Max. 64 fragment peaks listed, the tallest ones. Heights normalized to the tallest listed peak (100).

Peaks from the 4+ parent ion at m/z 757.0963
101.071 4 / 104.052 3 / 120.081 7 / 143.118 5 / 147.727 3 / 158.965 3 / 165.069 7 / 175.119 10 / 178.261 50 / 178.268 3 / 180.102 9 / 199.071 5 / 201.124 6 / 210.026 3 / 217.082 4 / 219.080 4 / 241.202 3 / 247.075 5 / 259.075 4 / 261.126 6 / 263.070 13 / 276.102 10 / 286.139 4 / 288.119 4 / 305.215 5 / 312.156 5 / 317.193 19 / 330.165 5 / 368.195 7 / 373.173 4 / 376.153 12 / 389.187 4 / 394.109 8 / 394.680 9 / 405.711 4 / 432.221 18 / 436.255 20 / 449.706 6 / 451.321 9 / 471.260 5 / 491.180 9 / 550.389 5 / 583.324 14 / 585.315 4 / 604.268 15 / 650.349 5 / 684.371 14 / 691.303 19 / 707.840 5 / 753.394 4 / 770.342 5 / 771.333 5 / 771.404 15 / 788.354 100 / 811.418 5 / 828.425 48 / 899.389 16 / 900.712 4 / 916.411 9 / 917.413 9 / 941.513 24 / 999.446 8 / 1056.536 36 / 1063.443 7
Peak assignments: 175.12 (y1 +R) | 317.19 (y3 +AA) | 432.22 (y4 +D) | 604.27 (y6 +GD) | 691.30 (y7 +S) | 788.35 (y8 +P) | 394.68 (y8++) | 916.41 (y9 +Q) | 1063.44 (y10 +M(+15.99)) | 436.26 (b1 +(+304.21)-M) | 583.32 (b2 +F) | 684.37 (b3 +T) | 771.40 (b4 +S) | 828.43 (b5 +G) | 941.51 (b6 +I) | 1056.54 (b7 +D) | 770.34 (y8-H2O) | 771.33 (y8-NH3) | 899.39 (y9-NH3) | 449.71 (y9-H2O++) | 999.45 (y10-CH4SO) | 753.39 (b4-H2O) | 199.07 (internal-SE-H2O) | 217.08 (internal-SE) | 219.08 (internal-M(+15.99)A) | 247.08 (internal-MD) | 261.13 (internal-LM(+15.99)) | 263.07 (internal-DM(+15.99)) | 276.10 (internal-M(+15.99)Q) | 286.14 (internal-GID) | 288.12 (internal-ASE) | 312.16 (internal-SEL-H2O) | 330.17 (internal-SEL) | 373.17 (internal-SGID) | 389.19 (internal-LM(+15.99)Q) | 394.11 (internal-MDM(+15.99)) | 101.07 (imm(Q)) | 104.05 (imm(M)) | 120.08 (imm(F)) | 305.22 (cleaved tag) | 917.41 (y9 iso1)
Call: (+304.21)-MFTSGIDLMDM(+15.99)ASELM(+15.99)QPSGDDAAR, probability 50% or (+304.21)-MFTSGIDLM(+15.99)DMASELM(+15.99)QPSGDDAAR, probability 45%
Localization is not certain.
Protein's organism: Mus musculus
Measured neutral mass: 3024.356 Da

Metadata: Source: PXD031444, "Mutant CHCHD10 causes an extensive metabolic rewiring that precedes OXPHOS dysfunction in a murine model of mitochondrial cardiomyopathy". The sample analysed here came from Mus musculus. The sample: material: heart. Proteins were subjected to digestion with trypsin. Setup: Orbitrap Fusion Lumos, HCD.